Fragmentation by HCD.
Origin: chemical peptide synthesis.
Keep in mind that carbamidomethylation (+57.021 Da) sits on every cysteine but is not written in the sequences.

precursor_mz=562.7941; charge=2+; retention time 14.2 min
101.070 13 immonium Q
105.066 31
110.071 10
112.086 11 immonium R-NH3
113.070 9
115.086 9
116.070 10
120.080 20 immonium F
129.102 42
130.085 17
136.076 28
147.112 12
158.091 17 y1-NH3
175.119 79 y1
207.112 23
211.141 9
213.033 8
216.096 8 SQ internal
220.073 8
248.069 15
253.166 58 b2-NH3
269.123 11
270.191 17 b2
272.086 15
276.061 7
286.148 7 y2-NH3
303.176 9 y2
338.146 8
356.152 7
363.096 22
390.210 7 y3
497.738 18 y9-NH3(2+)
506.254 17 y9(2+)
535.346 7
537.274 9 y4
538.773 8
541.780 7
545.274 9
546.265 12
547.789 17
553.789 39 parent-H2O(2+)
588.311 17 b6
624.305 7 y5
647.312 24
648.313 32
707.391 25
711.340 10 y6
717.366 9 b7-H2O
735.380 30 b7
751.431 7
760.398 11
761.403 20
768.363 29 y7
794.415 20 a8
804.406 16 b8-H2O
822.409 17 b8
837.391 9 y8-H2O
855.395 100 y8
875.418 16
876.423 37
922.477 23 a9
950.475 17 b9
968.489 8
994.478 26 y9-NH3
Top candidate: LRSGSSFSQR
Confidence: 0.99
Monoisotopic mass: 1123.5734 Da
Matched intensity: 55%
Neutral mass: 1123.574 Da
Order not fixed by the main ion series: none